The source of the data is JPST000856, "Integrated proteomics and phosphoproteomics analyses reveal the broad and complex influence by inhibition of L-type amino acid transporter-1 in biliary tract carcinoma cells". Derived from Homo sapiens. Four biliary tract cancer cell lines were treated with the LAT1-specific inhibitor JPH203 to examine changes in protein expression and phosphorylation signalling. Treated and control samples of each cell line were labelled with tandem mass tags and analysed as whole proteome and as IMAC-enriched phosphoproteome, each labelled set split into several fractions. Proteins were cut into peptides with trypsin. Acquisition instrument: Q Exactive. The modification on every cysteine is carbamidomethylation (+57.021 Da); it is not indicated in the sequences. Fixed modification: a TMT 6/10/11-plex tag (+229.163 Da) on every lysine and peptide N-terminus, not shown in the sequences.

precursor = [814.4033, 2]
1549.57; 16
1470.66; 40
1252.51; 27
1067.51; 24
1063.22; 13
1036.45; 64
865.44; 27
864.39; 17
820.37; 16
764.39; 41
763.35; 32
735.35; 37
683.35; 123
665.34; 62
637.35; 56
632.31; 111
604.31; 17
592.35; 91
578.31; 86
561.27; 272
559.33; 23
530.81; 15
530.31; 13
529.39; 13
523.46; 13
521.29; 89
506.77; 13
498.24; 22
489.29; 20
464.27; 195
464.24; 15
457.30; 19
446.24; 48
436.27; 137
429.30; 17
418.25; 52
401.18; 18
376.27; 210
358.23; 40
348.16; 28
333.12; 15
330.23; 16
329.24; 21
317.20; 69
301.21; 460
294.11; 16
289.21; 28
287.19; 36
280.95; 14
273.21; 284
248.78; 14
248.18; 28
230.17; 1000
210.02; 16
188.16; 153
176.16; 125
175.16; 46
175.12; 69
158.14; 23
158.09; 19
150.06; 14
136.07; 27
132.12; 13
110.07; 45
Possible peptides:
#1 SEDAMTGDTDK, 90%
Modified residues: only the fixed ones
Molecular formula: C60[13C]8H112N14[15N]2O27S
Calculated monoisotopic mass: 1626.7813 Da
Precursor error: +6.6 ppm
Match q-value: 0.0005
Observed mass: 1626.792 Da
Order not shown by the fragments: G7-D8, T9-D10
Annotation:
* 230.17 = cleaved tag
* 561.27 = b3
* 376.27 = y1
* 632.31 = b4
* 592.35 = y3
* 317.20 = b1
* 1036.45 = b8
* 418.25 = a2
* 446.24 = b2
* 764.39 = y5
* 735.35 = a5
* 763.35 = b5
* 289.21 = a1
* 865.44 = y6
* 1252.51 = b10
* 1067.51 = y8
* 604.31 = a4
* 864.39 = b6